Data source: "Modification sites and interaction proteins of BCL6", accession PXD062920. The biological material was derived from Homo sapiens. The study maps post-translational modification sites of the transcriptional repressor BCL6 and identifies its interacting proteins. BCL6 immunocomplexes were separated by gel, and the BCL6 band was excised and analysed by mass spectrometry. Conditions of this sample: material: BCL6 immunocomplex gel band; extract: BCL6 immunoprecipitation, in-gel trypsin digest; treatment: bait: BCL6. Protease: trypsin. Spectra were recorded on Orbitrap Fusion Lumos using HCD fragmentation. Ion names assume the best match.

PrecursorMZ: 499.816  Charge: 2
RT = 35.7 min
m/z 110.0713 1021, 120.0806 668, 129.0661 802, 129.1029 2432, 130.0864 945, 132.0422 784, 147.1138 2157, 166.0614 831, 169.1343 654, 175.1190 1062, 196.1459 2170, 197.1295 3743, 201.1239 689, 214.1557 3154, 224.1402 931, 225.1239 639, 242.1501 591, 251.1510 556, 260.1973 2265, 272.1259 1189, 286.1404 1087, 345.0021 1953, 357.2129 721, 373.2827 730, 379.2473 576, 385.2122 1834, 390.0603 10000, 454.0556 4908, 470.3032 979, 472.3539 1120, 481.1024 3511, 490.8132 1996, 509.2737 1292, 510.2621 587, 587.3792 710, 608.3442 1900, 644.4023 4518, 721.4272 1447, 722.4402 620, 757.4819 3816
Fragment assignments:
y6+ 644.4023
y7+ 757.4819
a2+ 214.1557
y1-H2O+ 129.1029
y2+ 260.1973
y1+ 147.1138
prec-H2O++ 490.8132
b6-H2O+ 608.3442
LGDV internal 385.2122
b7-H2O+ 721.4272
b5-H2O+ 509.2737
GDV internal 272.1259
y4+ 472.3539
LGD internal 286.1404
y1-NH3+ 130.0864
b2-H2O+ 224.1402
y3+ 373.2827
y5+ 587.3792
b2-NH3+ 225.1239
b2+ 242.1501
b5-NH3+ 510.2621
y7++ 379.2473
ID: QILGDVLLK
Probability: 0.99
Competing matches: none close
Modifications: none | Calculated monoisotopic mass: 997.6172 Da | Bonds covered: 7 of 8 | Organism: Homo sapiens | Order not fixed by the main ion series: Q1-I2